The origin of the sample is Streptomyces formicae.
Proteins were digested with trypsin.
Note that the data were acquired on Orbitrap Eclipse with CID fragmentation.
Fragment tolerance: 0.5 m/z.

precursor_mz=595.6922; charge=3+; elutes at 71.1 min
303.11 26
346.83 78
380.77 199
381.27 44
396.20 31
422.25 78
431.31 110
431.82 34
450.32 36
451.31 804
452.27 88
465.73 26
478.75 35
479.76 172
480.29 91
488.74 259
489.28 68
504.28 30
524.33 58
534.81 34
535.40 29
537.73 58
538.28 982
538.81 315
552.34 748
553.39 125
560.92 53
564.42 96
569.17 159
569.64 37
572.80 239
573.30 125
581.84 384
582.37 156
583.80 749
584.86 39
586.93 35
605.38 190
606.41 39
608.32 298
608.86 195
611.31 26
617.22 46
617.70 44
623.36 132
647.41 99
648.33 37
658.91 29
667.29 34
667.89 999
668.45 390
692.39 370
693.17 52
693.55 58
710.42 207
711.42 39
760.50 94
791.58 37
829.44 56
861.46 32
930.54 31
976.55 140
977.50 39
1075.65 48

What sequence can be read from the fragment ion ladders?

The neutral mass calculated from the precursor m/z 595.6922 and charge 3+ is 1784.055 Da.

Beginning at water plus a proton (19.018), read the y ions from the C-terminus:
y1 451.31: +432.29 = K(+304.21)
y2 552.34: +101.03 = T
y3 623.36: +71.02 = A
y4 710.42: +87.06 = S
Remainder from the last y ion to MH+: 1074.64 = a stretch of undetermined residues

Take a proton (1.007) as the start and read the b series from the N-terminus:
b ion 647.41: +646.40 = a mass that would fit R + W, after taking off the terminal +304.21
b ion 760.50: +113.09 = L/I
b ion 861.46: +100.96 = T
b ion 976.55: +115.09 = D
b ion 1075.65: +99.10 = V

Partial sequence: <646.40>LTDVSATK(+304.21). I and L are not distinguished.

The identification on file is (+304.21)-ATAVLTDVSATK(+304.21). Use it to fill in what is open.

646.40 = (+304.21)-ATAV (calculated 646.397)
Total: 1784.054 Da calculated, 1784.055 Da from the precursor.

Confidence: very strong
Peak identities:
- b5++, 380.77
- b6-H2O++, 422.25
- b6++, 431.31
- y1, 451.31
- y1 isotope, 452.27
- b7-H2O++, 479.76
- b7++, 488.74
- b8++, 538.28
- y2, 552.34
- y2 isotope, 553.39
- b9-H2O++, 572.80
- b9++, 581.84
- y3-H2O, 605.38
- b10-H2O++, 608.32
- y3, 623.36
- b4, 647.41
- b4 isotope, 648.33
- b11++, 667.89
- y4-H2O, 692.39
- y4, 710.42
- y4 isotope, 711.42
- b5, 760.50
- y5-H2O, 791.58
- b6, 861.46
- b7, 976.55
- b7 isotope, 977.50
- b8, 1075.65